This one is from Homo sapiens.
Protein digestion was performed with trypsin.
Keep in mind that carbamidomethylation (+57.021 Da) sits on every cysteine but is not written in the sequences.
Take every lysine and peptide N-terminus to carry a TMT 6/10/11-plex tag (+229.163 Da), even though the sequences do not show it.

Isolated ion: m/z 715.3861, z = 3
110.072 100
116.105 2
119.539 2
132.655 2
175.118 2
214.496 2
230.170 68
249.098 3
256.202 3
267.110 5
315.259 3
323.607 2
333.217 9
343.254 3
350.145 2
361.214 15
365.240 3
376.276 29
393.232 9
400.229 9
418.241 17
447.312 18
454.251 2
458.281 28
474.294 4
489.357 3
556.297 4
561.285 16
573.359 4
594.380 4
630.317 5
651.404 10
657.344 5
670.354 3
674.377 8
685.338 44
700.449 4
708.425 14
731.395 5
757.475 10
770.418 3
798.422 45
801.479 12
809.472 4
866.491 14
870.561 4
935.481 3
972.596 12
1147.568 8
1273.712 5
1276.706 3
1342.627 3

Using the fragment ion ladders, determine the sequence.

The uncharged mass of the precursor at m/z 715.3861 (3+) is 2143.136 Da.

y ions, from the C-terminus, starting at water plus a proton (19.018):
y1 376.276: +357.258 = K(+229.16)
y2 447.312: +71.036 = A
y3 594.380: +147.068 = F
y4 651.404: +57.024 = G
y5 708.425: +57.021 = G
y6 809.472: +101.047 = T
y7 866.491: +57.019 = G
Spacing between the final y ion and MH+: 1277.65 = a gap of unknown composition

From the N-terminus, the b series, with one proton (1.007) as its origin:
b1 393.232: +392.225 = Y with the terminal +229.16
b2 556.297: +163.065 = Y
b3 685.338: +129.041 = E
b4 798.422: +113.084 = L/I
b5 935.481: +137.059 = H

The complement of y 866.491 lies 343.18 from b 935.481: a gap of unknown composition

Partial sequence: YYELH{343.18}GTGGFAK. Any L could be I.

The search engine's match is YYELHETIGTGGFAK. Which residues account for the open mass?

- ETI: calculated 343.174, observed 343.18
Peptide mass: 2143.136 Da (calculated).

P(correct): 99%
Peak assignments: 110.072: imm(H), 230.170: tag ion, 249.098: internal HE-18, 267.110: internal HE, 365.240: a1, 376.276: y1, 393.232: b1, 447.312: y2, 556.297: b2, 594.380: y3, 651.404: y4, 657.344: a3, 685.338: b3, 708.425: y5, 798.422: b4, 809.472: y6, 866.491: y7, 935.481: b5, 1147.568: b7-18